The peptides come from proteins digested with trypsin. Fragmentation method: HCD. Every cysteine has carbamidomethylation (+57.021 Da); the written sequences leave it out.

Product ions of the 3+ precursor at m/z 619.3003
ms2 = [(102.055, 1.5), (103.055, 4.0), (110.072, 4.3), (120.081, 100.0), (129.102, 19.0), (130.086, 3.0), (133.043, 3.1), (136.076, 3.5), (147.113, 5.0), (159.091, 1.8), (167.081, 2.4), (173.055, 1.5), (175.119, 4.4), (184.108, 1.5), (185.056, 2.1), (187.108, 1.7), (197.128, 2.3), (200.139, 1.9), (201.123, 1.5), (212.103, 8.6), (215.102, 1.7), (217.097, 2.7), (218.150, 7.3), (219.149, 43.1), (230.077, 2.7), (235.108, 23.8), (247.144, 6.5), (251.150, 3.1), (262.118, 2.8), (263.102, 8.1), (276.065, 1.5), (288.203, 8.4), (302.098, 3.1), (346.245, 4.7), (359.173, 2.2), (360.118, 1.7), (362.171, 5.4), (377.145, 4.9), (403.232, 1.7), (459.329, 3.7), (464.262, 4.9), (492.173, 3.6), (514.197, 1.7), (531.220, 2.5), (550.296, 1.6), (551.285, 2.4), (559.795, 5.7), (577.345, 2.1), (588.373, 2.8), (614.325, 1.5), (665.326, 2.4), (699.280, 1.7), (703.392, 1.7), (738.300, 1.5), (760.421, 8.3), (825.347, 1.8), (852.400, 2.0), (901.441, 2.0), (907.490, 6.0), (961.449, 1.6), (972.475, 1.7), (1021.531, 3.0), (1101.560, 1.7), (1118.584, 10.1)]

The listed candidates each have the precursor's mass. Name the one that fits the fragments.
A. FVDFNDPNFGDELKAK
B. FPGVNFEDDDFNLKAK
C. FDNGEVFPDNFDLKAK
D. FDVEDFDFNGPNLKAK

FVDFNDPNFGDELKAK (A). Tally of matched b and y ions: 13 for A, 4 for B, 6 for C and 6 for D.

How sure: 99%
Interpreted peaks: 102.06 is immonium E; 120.08 is immonium F; 129.10 is y1-H2O; 130.09 is y1-NH3; 147.11 is y1; 173.06 is internal GD; 184.11 is internal PN-CO; 187.11 is internal VD-CO; 200.14 is y2-H2O; 201.12 is y2-NH3; 212.10 is internal PN; 215.10 is internal VD; 218.15 is y2; 219.15 is a2; 230.08 is internal ND; 235.11 is internal DF-CO; 247.14 is b2; 262.12 is internal FN; 263.10 is internal DF; 302.10 is internal GDE; 346.25 is y3; 359.17 is internal PNF; 362.17 is b3; 377.15 is internal DFN; 459.33 is y4; 492.17 is internal DFND; 531.22 is internal PNFGD; 551.29 is y10-NH3^2+; 559.80 is y10^2+; 588.37 is y5; 665.33 is y12-H2O^2+; 703.39 is y6; 760.42 is y7; 907.49 is y8; 1021.53 is y9; 1101.56 is y10-NH3; 1118.58 is y10
Further peaks fit a co-eluting peptide: HLNVLCDVSGKGPVTACDFDLR, 4+, precursor 619.06. Ions: 175.12 is y1; 251.15 is b2; 288.20 is y2; 403.23 is y3; 464.26 is b4; 550.30 is y4; 577.35 is b5; 852.40 is b7